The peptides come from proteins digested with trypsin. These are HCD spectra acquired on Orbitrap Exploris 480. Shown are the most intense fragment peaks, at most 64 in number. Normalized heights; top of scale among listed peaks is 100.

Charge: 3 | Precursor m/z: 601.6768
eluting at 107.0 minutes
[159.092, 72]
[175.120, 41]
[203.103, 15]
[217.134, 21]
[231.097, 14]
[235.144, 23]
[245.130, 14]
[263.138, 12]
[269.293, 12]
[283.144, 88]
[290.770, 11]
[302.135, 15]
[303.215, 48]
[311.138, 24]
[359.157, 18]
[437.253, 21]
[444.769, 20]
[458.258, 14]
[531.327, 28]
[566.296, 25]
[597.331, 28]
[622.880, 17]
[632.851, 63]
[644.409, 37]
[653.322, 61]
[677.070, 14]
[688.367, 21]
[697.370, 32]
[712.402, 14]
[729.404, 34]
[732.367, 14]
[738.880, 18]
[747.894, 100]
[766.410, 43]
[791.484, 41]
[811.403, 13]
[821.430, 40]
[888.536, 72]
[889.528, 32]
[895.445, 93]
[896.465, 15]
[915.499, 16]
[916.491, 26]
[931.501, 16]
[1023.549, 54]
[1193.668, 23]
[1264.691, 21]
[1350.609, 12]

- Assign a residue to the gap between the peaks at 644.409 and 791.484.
  Peak-to-peak difference 147.075; matches phenylalanine (F), residue mass 147.068.

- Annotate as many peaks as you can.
  175.12 is y1; 303.22 is y2; 531.33 is y4; 644.41 is y5; 791.48 is y6; 888.54 is y7; 444.77 is y7++; 729.40 is b7; 915.50 is b8; 458.26 is b8++; 159.09 is W immonium

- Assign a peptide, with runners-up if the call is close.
  TGIKESLWPFLIDKR
Chance of being right: 0.99

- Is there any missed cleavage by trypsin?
  2; cleavage was missed after K4 and K14.

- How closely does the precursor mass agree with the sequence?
  Calculated m/z: 601.6770; error: -0.3 ppm.